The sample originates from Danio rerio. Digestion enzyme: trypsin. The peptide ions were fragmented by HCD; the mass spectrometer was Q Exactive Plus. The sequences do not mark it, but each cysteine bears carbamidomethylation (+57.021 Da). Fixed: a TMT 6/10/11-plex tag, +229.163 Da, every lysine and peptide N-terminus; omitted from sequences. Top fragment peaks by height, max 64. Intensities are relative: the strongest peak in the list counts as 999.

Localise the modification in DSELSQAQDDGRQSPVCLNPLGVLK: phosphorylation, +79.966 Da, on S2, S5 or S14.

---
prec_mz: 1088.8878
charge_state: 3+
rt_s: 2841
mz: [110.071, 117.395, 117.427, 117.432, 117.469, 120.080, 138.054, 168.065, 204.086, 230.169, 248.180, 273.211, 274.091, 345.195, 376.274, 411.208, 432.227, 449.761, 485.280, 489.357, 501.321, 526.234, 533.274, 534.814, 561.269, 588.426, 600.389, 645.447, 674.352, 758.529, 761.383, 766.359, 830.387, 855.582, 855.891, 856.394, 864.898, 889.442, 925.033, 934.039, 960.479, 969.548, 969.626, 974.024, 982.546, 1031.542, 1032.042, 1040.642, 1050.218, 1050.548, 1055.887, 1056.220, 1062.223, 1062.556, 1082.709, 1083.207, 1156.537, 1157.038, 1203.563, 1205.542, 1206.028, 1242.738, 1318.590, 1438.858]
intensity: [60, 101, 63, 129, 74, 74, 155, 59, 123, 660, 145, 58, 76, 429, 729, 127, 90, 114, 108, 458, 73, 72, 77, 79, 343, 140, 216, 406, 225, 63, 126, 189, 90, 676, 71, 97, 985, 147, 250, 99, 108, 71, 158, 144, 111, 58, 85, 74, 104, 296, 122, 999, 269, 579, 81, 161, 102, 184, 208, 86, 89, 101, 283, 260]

The peptide is DSELSQAQDDGRQS[Phospho]PVCLNPLGVLK, with the modification on S14. The signal assigned to b12^2+ at 766.359, b9 at 1203.563 and b10 at 1318.590 is compatible with S14 and not with S5. S14 fits b3 at 561.269, b4 at 674.352 and b10 at 1318.590; the alternative, S2, fails to.

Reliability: very strong, 99%
Peak labels:
376.274,y1
489.357,y2
588.426,y3
645.447,y4
758.529,y5
855.582,y6
969.626,y7
1082.709,y8
1242.738,y9
1438.858,y11
974.024,y15^2+
1031.542,y16^2+
345.195,b1
432.227,b2
561.269,b3
674.352,b4
761.383,b5
889.442,b6
960.479,b7
1203.563,b9
1318.590,b10
766.359,b12^2+
830.387,b13^2+
925.033,y15-H3PO4^2+
982.546,y16-H3PO4^2+
864.898,b14-H3PO4^2+
1156.537,b19-H3PO4^2+
533.274,a3
1056.220,parent-H3PO4^3+
1083.207,parent-NH3^3+
230.169,whole tag
1032.042,y16^2+ isotope
1157.038,b19-H3PO4^2+ isotope